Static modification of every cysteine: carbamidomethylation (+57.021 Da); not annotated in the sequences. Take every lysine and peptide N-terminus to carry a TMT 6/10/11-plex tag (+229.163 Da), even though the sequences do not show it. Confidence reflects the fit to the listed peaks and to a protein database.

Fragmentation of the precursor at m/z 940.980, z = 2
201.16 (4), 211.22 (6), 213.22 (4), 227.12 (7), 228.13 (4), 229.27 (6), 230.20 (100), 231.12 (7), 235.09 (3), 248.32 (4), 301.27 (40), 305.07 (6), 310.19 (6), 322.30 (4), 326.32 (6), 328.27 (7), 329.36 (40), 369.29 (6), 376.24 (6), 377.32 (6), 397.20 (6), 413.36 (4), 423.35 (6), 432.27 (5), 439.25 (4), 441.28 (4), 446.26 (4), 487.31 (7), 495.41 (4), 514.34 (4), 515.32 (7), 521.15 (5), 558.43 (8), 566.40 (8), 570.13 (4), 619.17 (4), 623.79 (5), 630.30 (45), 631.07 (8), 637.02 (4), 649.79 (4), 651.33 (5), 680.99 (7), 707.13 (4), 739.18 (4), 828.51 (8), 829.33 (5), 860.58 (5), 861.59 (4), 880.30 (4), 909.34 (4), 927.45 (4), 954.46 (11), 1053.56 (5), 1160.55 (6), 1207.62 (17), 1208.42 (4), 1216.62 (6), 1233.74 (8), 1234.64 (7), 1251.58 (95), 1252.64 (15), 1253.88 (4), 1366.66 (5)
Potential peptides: {"VWDPTVGNSLCTFR": "99%"}
Chemical formula: C81[13C]4H130N21[15N]O24S
Intensity explained: 48%
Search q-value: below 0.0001
Organism: Mus musculus
Order not shown by the fragments: P4-T5, G7-C11, F13-R14
Peak assignments: 322.30 y2 +FR, 423.35 y3 +T, 954.46 y8, 1053.56 y9 +V, 1251.58 y11 +PT, 1366.66 y12 +D, 329.36 b1 +V, 515.32 b2 +W, 630.30 b3 +D, 828.51 b5 +PT, 927.45 b6 +V, 566.40 y4-NH3, 1233.74 y11-H2O, 301.27 a1, 487.31 a2, 829.33 b5 iso1, 1252.64 y11 iso1

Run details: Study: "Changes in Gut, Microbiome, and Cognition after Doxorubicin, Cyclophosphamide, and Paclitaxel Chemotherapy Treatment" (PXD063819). Sample from Mus musculus. The peptides come from proteins digested with trypsin. What were the spectra measured on? Orbitrap Eclipse. Fragment m/z values are accurate only to about 0.5.